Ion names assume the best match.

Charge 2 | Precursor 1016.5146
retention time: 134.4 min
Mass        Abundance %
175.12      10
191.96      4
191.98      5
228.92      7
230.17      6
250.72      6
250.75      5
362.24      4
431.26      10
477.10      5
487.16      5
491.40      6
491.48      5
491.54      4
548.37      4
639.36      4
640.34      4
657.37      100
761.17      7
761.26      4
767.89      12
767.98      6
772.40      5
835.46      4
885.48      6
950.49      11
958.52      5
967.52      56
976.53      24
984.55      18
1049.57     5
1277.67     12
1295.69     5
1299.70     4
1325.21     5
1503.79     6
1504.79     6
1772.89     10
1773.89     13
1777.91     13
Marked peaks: 175.12: y1; 657.37: y6; 772.40: y7; 885.48: y8; 984.55: y9; 1299.70: y12; 1503.79: y14; 362.24: b1; 639.36: y6-H2O; 640.34: y6-NH3; 431.26: b2-H3PO4; 835.46: b6-H3PO4; 950.49: b7-H3PO4; 1049.57: b8-H3PO4; 1277.67: b10-H3PO4; 967.52: precursor-H3PO4²⁺; 1504.79: y14 iso1
Rank 1: [TMTpro]-GS[Phospho]GFSLDVIDGPISQR 0.95
Monoisotopic mass: 2030.9999 Da; Intensity explained: 61%; Cleavages seen: 8 of 15; Protein match: Signal-induced proliferation-associated 1-like protein 1 (Sipa1l1, Q8C0T5); Residues: 254-269; Neutral mass: 2031.015 Da

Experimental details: The biological material was derived from Mus musculus. Digested with trypsin. Acquisition: HCD on Orbitrap Fusion.